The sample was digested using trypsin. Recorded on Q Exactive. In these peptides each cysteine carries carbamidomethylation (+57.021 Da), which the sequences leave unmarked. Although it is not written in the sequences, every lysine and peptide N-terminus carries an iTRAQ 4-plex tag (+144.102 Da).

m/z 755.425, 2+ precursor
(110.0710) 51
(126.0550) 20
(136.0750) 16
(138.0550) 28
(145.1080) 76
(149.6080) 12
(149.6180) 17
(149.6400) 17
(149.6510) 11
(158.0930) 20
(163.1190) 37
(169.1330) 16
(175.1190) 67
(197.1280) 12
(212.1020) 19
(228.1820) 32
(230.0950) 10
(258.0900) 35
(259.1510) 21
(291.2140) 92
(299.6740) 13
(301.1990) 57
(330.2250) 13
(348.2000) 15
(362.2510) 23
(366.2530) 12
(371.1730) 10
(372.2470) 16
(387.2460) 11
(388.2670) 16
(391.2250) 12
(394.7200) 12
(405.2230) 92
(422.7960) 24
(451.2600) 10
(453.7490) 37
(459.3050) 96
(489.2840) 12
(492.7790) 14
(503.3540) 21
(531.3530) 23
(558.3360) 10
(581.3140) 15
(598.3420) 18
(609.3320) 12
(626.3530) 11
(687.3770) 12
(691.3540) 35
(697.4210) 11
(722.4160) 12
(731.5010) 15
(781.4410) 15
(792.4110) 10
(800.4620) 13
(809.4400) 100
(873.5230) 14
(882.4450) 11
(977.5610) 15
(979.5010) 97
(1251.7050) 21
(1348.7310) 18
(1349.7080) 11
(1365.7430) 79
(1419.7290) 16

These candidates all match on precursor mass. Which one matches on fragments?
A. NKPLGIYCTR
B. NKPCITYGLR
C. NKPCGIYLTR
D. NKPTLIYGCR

B, namely NKPCITYGLR. The number of matched b and y ions is 7 for A, 10 for B, 8 for C and 7 for D.

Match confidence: 99%
Annotated peaks:
  136.0750 imm. Y
  145.1080 intact tag
  158.0930 y1-NH3
  175.1190 y1
  259.1510 b1
  371.1730 PCI internal
  451.2600 b5²⁺
  492.7790 b6-H2O²⁺
  503.3540 a2
  531.3530 b2
  609.3320 y5
  626.3530 y9²⁺
  722.4160 y6
  882.4450 y7
  979.5010 y8
  1251.7050 y9